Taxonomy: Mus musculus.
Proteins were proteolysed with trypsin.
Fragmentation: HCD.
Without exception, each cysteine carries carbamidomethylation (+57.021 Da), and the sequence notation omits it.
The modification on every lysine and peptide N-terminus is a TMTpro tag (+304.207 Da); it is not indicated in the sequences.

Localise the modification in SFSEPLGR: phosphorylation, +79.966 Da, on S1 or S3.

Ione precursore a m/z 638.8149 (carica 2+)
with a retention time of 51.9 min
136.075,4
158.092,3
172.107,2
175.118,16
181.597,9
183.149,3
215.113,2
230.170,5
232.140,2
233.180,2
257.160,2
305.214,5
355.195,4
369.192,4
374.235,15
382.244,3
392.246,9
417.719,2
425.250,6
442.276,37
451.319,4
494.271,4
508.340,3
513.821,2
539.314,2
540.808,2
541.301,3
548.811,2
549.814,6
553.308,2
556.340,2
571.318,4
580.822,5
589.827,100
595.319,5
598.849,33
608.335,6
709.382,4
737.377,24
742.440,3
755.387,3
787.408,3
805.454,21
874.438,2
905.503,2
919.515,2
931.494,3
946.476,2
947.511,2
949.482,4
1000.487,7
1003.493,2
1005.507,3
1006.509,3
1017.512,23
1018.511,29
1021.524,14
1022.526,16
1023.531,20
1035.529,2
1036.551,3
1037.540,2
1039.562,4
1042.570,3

The modified site is S3, giving SFS[Phospho]EPLGR. Modification at S3 explains b1 at 392.246 and b2 at 539.314; modification at S1 does not.

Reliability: secure, 99%
Ion assignments:
589.83: precursor-H3PO4²⁺
442.28: y4
737.38: b4-H3PO4
175.12: y1
392.25: b1
608.34: b3-H3PO4
425.25: y4-NH3
305.21: tag ion
571.32: y5
787.41: y7-H3PO4
158.09: y1-NH3
539.31: b2
232.14: y2
947.51: b6-H3PO4
215.11: y2-NH3
553.31: y5-H2O